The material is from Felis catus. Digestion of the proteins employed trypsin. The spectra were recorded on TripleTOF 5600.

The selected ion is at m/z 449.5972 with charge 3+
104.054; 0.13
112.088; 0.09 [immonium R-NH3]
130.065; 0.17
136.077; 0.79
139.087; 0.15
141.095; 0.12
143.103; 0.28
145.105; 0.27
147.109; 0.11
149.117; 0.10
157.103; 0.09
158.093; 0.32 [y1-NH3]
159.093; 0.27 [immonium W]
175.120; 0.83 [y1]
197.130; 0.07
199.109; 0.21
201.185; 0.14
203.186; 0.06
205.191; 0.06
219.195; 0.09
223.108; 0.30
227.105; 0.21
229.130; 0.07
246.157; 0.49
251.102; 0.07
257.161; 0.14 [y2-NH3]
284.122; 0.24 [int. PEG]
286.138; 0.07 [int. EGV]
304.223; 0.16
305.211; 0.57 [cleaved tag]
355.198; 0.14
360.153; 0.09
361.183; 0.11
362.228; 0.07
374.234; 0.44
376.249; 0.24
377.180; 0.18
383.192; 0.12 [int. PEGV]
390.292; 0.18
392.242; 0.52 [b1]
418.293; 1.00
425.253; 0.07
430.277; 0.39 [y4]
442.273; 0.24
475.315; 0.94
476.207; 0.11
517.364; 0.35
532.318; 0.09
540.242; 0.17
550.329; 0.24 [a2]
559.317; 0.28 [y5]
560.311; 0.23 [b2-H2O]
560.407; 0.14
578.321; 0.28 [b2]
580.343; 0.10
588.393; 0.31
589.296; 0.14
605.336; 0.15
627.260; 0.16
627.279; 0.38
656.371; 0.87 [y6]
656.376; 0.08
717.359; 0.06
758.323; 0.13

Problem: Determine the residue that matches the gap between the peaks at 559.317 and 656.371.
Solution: Measured gap 97.054 versus residue mass 97.053: a match to proline (P).

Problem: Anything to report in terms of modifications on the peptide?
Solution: Yep: an iTRAQ 8-plex tag on the N-terminus.

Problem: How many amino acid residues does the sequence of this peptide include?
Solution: Its length is 9 residues.

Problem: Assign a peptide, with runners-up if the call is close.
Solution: (+304.21)-SWIPEGVVR
Assignment confidence: strong

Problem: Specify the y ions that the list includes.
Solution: y1, y4, y5 and y6.

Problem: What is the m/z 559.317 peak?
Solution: The ion y5 accounts for m/z 559.317: the last 5 residues (EGVVR), charge 1+.

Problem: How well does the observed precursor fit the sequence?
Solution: The error is +2.7 ppm, given a calculated m/z of 449.5960.

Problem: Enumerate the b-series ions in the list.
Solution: b1 and b2.